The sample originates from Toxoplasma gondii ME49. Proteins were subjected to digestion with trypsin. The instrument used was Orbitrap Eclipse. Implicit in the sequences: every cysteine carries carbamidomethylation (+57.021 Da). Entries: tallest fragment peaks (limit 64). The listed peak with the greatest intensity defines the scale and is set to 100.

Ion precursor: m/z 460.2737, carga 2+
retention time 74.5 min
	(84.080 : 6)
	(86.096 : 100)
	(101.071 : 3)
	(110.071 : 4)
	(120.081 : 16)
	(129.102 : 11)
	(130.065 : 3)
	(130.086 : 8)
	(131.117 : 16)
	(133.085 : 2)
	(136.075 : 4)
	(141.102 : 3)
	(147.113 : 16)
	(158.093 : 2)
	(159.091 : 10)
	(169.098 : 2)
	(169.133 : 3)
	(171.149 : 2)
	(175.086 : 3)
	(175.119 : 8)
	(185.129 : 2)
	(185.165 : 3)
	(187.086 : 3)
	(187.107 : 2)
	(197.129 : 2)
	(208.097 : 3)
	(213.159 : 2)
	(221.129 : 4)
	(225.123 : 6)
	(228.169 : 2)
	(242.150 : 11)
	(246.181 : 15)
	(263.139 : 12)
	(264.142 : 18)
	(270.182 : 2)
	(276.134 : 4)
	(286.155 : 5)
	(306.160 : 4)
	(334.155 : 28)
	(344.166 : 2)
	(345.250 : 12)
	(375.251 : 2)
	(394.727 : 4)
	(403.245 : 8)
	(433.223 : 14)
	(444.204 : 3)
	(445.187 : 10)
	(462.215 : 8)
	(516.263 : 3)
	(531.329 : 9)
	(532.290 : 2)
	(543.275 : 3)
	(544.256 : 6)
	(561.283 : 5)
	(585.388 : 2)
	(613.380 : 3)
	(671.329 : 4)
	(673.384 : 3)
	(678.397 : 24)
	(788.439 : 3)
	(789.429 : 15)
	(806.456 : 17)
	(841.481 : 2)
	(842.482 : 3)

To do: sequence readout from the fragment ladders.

Precursor m/z 460.2737, charge 2+, neutral mass 918.533 Da.

y series, reading in from the C-terminus, initial value water plus a proton (19.018):
y1 147.113: +128.095 = K
y2 246.181: +99.068 = V
y3 345.250: +99.069 = V
y4 531.329: +186.079 = W
y5 678.397: +147.068 = F
y6 806.456: +128.059 = Q
Whole peptide (MH+) minus the last y ion: 113.08 = L/I

The peptide assignment is IQFWVVK, for which the calculated mass is 918.533 Da. These steps cannot tell L from I.

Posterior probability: 99%
Annotated peaks: 86.096: imm. L/I, 334.155: internal-FW, 678.397: y5, 806.456: y6, 147.113: y1, 120.081: imm. F, 246.181: y2, 789.429: y6-17, 433.223: internal-FWV, 345.250: y3, 129.102: y1-18, 242.150: b2, 159.091: imm. W, 531.329: y4, 462.215: internal-QFW, 130.086: y1-17, 84.080: imm. K-17, 225.123: b2-17, 561.283: internal-QFWV, 286.155: internal-WV, 306.160: internal-FW-28, 276.134: internal-QF, 101.071: imm. Q, 532.290: internal-FWVV, 228.169: y2-18